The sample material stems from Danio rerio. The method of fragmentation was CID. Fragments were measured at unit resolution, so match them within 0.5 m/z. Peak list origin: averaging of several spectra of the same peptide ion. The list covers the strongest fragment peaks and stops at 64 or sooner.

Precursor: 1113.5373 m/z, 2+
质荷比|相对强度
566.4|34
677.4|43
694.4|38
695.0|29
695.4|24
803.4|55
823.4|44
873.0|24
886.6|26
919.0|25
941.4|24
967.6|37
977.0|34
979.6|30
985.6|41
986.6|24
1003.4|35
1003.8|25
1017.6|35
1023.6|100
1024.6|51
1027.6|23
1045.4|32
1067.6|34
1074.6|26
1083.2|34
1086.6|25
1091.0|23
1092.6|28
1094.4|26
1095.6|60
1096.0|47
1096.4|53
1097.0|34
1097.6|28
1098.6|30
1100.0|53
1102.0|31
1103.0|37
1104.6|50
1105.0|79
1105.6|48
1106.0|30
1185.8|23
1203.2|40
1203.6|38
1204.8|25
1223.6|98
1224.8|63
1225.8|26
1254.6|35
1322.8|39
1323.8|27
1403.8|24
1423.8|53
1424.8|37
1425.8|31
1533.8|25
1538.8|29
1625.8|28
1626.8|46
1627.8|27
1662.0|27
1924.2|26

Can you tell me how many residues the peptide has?
Length: 19 residues.

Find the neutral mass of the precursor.
Applying (m/z − 1.00728) × 2 yields 2225.060 Da.

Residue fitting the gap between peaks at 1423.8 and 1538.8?
The peaks are 115.0 apart, matching aspartate (D) with residue mass 115.0.

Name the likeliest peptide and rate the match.
* FQTSHSDTVLSSLEQYVER (0.99)

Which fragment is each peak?
  566.4 y4
  694.4 y5
  823.4 y6
  1023.6 y8
  1223.6 y10
  1322.8 y11
  1423.8 y12
  1538.8 y13
  1625.8 y14
  803.4 b7
  1003.4 b9
  1203.6 b11
  1403.8 b13
  1092.6 y9-18
  873.0 y15-18(2+)
  1098.6 b10-18
  1104.6 p-18(2+)
  1024.6 y8+i
  1323.8 y11+i
  1424.8 y12+i

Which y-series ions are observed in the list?
y4, y5, y6, y8, y10, y11, y12, y13 and y14.

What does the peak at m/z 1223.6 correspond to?
For m/z 1223.6, the assignment is y10: the last 10 residues (LSSLEQYVER), charge 1+.